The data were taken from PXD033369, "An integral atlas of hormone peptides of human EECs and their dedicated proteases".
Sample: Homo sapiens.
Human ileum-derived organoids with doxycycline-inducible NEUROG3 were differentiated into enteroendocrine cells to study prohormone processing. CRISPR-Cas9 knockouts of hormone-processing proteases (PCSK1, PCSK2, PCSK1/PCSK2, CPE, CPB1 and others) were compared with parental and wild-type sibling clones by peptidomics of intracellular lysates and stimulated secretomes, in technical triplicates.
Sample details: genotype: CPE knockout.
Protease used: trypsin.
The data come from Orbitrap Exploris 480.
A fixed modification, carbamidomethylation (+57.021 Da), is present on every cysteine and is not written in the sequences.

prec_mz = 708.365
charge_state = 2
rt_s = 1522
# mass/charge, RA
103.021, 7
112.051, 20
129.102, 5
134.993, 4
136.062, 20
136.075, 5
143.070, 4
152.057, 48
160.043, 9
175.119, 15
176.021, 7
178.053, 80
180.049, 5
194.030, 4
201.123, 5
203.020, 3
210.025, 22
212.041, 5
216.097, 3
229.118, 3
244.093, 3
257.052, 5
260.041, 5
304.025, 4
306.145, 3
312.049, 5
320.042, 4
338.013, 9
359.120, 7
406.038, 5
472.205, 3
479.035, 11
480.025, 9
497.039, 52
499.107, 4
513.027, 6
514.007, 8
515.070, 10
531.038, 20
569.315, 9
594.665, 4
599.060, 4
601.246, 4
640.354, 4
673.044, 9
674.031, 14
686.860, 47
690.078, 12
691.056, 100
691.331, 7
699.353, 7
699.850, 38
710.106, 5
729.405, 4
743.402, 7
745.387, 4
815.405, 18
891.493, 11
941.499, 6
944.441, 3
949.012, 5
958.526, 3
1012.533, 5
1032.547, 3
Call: no reliable match
Precursor neutral mass: 1414.715 Da